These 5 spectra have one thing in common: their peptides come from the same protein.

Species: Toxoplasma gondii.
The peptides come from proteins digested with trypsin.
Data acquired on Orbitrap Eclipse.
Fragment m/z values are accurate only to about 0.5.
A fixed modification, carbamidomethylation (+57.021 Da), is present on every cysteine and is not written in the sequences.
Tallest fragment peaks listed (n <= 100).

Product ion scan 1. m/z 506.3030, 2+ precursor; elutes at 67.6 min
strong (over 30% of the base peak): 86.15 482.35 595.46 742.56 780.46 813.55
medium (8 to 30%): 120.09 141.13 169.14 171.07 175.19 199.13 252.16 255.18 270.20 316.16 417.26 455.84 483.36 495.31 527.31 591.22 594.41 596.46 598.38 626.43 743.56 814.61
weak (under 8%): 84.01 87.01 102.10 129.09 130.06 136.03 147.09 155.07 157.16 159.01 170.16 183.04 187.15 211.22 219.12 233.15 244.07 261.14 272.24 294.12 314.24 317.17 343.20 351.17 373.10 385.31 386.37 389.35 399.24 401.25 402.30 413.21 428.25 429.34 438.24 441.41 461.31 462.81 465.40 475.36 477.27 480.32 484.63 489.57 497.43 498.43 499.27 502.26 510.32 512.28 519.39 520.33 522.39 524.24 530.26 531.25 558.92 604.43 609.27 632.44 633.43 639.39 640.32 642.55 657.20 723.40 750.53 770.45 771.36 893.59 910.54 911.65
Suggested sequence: TPAFLPLPR
Assignment confidence: confident
Peaks accounted for:
imm(L/I)	86.15
imm(F)	120.09
y1-H2O	157.16
a2	171.07
y1	175.19
b2	199.13
b3-H2O	252.16
y2-NH3	255.18
b3	270.20
y2	272.24
y3	385.31
b4-H2O	399.24
b4	417.26
y8++	455.84
y4	482.35
y4 isotope	483.36
b5	530.26
y5	595.46
y5 isotope	596.46
y6	742.56
y6 isotope	743.56
y7	813.55
y7 isotope	814.61
y8-NH3	893.59
y8	910.54

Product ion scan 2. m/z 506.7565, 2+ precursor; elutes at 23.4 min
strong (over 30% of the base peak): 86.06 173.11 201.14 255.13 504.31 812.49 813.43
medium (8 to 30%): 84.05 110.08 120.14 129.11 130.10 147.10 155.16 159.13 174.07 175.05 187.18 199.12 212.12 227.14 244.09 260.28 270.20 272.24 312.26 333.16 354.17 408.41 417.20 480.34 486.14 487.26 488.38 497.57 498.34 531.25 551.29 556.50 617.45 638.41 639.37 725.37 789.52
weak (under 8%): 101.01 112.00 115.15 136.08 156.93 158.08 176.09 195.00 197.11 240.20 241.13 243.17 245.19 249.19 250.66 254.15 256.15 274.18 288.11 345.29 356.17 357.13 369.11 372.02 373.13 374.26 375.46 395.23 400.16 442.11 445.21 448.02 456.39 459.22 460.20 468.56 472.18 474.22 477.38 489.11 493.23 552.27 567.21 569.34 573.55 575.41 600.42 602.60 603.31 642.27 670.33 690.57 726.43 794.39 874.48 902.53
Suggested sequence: SLSSSAFASR
Assignment confidence: confident
Peaks accounted for:
imm(L/I)	86.06
imm(F)	120.14
a2	173.11
y1	175.05
b2	201.14
y2-H2O	244.09
a3	260.28
b3-H2O	270.20
b3	288.11
y3	333.16
y4	480.34
y5	551.29
y6	638.41
y6 isotope	639.37
y7	725.37
y7 isotope	726.43
y8-H2O	794.39
y8	812.49
y8 isotope	813.43

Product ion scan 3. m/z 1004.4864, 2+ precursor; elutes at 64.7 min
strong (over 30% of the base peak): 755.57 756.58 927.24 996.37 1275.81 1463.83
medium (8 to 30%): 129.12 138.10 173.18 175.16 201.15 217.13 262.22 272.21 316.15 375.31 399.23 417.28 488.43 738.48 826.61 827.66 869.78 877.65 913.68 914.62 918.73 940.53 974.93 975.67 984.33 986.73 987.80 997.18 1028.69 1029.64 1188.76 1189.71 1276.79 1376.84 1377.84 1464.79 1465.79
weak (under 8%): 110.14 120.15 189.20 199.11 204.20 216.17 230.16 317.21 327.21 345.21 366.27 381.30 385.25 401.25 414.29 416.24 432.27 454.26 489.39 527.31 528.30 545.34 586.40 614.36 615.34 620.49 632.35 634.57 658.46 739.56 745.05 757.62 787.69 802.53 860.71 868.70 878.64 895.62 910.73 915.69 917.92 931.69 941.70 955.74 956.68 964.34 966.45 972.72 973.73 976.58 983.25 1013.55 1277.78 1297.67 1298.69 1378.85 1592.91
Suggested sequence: SLDTQSTSCDSAPGLLLSR
Assignment confidence: confident
Peaks accounted for:
a2	173.18
y1	175.16
b2	201.15
y2	262.22
b3	316.15
y3	375.31
b4-H2O	399.23
b4	417.28
y4	488.43
y4 isotope	489.39
b5-H2O	527.31
b5	545.34
b6-H2O	614.36
b6-NH3	615.34
b6	632.35
y6	658.46
y7-NH3	738.48
y7	755.57
y7 isotope	756.58
b8-H2O	802.53
y8	826.61
y8 isotope	827.66
y9-H2O	895.62
y9	913.68
y9 isotope	914.62
y10	1028.69
y10 isotope	1029.64
y11	1188.76
y11 isotope	1189.71
y12	1275.81
y12 isotope	1276.79
y13	1376.84
y13 isotope	1377.84
y14	1463.83
y14 isotope	1464.79

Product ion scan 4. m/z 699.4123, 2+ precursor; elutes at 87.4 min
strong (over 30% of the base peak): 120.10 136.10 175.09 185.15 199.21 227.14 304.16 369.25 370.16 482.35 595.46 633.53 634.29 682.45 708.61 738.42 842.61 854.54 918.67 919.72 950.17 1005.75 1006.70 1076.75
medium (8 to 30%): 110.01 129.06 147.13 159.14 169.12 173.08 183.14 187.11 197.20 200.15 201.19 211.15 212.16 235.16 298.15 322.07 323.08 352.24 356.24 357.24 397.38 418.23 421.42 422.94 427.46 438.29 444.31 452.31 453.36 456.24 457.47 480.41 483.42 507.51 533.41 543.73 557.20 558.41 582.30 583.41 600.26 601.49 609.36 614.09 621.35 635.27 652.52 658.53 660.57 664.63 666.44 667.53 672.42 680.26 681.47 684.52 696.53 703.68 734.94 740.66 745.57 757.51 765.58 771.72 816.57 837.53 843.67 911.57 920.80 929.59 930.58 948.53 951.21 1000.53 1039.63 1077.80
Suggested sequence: SSFASPLLLLPPR
Assignment confidence: confident
Peaks accounted for:
imm(F)	120.10
a2	147.13
b2 or y1	175.09
b3-H2O	304.16
b3	322.07
y3-NH3	352.24
y3	369.25
a5	452.31
y4	482.35
y5	595.46
b7-H2O	672.42
y6	708.61
y8	918.67
y9	1005.75
y9 isotope	1006.70
y10	1076.75
y10 isotope	1077.80

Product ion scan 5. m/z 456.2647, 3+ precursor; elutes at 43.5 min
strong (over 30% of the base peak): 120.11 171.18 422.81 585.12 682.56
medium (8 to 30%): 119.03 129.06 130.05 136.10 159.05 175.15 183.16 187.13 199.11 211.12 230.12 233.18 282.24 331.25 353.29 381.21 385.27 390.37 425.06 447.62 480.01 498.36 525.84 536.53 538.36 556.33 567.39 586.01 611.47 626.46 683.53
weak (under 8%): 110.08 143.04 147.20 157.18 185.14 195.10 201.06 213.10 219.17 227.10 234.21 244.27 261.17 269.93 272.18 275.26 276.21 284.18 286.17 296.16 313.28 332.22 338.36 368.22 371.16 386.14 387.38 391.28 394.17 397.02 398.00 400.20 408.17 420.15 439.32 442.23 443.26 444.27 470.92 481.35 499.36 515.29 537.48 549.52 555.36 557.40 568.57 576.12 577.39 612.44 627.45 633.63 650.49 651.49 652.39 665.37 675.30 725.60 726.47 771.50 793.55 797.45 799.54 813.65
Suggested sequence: TPPLAVLTAGDRR
Assignment confidence: confident
Peaks accounted for:
a2	171.18
y1	175.15
b2	199.11
b3	296.16
y2	331.25
a4	381.21
y11+++	390.37
y12+++	422.81
y9++	480.01
y10++	536.53
y5-H2O	556.33
y11++	585.12
y6	675.30
b8	793.55

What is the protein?
Nucleoporin FG repeat region protein (TGME49_313430, S8EXW7).